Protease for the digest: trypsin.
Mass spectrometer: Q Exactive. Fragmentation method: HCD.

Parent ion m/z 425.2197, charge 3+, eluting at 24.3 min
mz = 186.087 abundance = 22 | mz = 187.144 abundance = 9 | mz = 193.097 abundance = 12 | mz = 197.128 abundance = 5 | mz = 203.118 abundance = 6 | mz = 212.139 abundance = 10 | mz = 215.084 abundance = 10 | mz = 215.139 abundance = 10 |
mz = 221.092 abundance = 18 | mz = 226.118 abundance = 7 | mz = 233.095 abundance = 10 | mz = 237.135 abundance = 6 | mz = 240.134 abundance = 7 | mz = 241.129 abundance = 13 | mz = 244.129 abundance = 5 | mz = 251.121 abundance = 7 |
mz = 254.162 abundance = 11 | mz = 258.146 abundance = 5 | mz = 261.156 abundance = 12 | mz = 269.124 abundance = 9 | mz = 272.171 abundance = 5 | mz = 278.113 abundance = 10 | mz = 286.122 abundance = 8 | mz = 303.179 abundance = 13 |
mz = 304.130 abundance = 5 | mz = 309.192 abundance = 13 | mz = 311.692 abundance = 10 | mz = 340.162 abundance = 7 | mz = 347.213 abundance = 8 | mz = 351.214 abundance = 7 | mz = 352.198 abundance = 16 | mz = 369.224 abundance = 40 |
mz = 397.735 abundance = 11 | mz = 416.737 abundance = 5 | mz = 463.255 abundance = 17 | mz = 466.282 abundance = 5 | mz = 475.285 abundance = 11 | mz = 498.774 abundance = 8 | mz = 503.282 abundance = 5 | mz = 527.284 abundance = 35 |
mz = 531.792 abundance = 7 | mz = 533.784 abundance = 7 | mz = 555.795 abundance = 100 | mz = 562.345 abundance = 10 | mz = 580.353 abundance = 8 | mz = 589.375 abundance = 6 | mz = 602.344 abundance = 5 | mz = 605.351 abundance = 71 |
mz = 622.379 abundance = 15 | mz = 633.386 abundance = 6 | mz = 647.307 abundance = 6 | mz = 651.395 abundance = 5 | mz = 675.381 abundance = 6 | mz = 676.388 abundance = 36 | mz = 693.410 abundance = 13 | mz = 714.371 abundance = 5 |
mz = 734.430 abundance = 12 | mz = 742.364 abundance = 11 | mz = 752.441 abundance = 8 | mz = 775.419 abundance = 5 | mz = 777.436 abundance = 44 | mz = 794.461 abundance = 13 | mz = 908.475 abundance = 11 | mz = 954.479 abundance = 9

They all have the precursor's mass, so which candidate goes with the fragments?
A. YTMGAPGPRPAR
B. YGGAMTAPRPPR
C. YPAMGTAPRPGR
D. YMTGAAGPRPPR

Final answer: B, YGGAMTAPRPPR.

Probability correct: 99%
Peaks accounted for:
555.80 y11(2+)
605.35 y5-NH3
777.44 y7-NH3
369.22 y3
676.39 y6-NH3
527.28 y10(2+)
186.09 internal GGA
221.09 b2
463.26 y8(2+)
352.20 y3-NH3
622.38 y5
794.46 y7
693.41 y6
303.18 y5-NH3(2+)
193.10 a2
254.16 y2-H2O
397.74 y7(2+)
908.48 y8-NH3
215.08 internal MT-H2O
311.69 y5(2+)
278.11 b3
233.10 internal MT
347.21 y6(2+)
498.77 y9(2+)
286.12 internal AMT-H2O
351.21 y3-H2O
304.13 internal AMT
272.17 y2